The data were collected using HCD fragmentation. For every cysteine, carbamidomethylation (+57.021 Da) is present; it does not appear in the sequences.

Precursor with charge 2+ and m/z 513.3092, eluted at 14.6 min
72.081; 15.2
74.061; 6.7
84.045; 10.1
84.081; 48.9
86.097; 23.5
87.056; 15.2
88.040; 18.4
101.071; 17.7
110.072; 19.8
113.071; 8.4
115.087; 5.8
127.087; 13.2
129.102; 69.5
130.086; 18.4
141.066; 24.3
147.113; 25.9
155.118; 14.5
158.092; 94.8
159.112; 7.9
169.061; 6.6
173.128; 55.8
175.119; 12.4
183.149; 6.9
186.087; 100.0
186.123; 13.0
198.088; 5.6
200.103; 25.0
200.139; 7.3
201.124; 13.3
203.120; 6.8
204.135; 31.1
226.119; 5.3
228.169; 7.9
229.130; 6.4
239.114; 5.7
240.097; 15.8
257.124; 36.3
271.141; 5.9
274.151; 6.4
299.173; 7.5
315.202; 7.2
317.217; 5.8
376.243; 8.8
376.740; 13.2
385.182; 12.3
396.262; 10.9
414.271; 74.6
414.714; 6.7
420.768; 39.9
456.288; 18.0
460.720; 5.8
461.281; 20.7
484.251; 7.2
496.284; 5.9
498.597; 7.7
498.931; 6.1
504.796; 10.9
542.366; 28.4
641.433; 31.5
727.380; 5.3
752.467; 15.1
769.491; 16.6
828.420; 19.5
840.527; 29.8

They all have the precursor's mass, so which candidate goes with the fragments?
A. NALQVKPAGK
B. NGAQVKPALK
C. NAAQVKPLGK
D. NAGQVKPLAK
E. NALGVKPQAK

C, namely NAAQVKPLGK.

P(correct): 99%
Ions assigned: 72.081 (immonium V); 84.045 (immonium Q-NH3); 84.081 (immonium K-NH3); 86.097 (immonium L/I); 87.056 (a1); 101.071 (immonium Q); 129.102 (y1-H2O); 130.086 (y1-NH3); 147.113 (y1); 158.092 (a2); 169.061 (b2-NH3); 186.087 (b2); 186.123 (y2-H2O); 200.103 (AQ internal); 204.135 (y2); 228.169 (VK internal); 229.130 (a3); 239.114 (b3-H2O); 240.097 (b3-NH3); 257.124 (b3); 271.141 (AAQ internal); 299.173 (AQV internal); 317.217 (y3); 376.740 (y7-NH3 2+); 385.182 (b4); 396.262 (y4-H2O); 414.271 (y4); 420.768 (y8 2+); 456.288 (y9 2+); 484.251 (b5); 504.796 (precursor-NH3 2+); 542.366 (y5); 641.433 (y6); 752.467 (y7-NH3); 769.491 (y7); 840.527 (y8)